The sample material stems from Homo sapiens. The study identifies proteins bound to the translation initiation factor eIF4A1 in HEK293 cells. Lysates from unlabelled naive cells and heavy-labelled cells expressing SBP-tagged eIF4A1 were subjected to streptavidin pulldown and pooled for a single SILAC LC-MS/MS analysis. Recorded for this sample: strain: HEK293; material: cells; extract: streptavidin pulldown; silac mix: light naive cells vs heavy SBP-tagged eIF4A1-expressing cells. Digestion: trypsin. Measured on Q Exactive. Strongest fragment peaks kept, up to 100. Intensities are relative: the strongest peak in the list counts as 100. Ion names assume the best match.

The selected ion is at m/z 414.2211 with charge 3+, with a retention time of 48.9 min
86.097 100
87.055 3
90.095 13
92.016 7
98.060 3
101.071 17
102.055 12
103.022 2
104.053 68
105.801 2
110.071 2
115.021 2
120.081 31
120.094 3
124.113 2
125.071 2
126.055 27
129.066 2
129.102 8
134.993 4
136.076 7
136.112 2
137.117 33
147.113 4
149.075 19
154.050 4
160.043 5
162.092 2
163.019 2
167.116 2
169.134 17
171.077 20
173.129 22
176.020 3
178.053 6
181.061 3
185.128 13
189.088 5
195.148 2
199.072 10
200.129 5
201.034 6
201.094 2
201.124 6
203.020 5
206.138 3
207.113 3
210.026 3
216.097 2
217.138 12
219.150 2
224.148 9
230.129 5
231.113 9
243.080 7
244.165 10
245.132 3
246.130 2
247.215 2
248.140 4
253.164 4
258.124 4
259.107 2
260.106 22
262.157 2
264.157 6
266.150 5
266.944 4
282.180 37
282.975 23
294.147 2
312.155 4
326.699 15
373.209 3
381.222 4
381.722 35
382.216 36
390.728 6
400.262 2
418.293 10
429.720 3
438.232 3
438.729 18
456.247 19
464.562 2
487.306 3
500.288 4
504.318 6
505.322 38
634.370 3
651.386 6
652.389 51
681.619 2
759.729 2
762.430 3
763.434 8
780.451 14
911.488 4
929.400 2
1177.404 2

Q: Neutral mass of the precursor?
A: By the relation M = (m/z − 1.00728) × 3, M is 1239.641 Da.

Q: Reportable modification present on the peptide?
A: Yes, namely a heavy SILAC label on K8 and a heavy SILAC label on R10.

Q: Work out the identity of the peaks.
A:
  185.13 y1
  282.18 y2
  418.29 y3
  505.32 y4
  253.16 y4^2
  652.39 y5
  326.70 y5^2
  780.45 y6
  390.73 y6^2
  911.49 y7
  456.25 y7^2
  167.12 y1-18
  487.31 y4-18
  381.72 y6-18^2
  382.22 y6-17^2
  199.07 b2-18
  312.16 b3-18
  102.06 a1
  189.09 a2
  173.13 int(SL-28)
  201.12 int(SL)
  206.14 int(SK[Label:13C(6)15N(2)]-18)
  217.14 int(LM-28)
  224.15 int(SK[Label:13C(6)15N(2)])
  245.13 int(LM)
  260.11 int(MQ)
  86.10 imm L/I
  101.07 imm Q
  104.05 imm M
  120.08 imm F

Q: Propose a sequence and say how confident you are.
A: {"ESLMQFSK[Label:13C(6)15N(2)]PR[Label:13C(6)15N(4)]": "99%"}

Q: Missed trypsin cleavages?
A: None present.

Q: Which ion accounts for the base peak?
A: The peak at m/z 86.097 is imm L/I: the immonium ion of leucine or isoleucine.

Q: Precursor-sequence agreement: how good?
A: The calculated m/z is 414.2206, so the error is +1.1 ppm.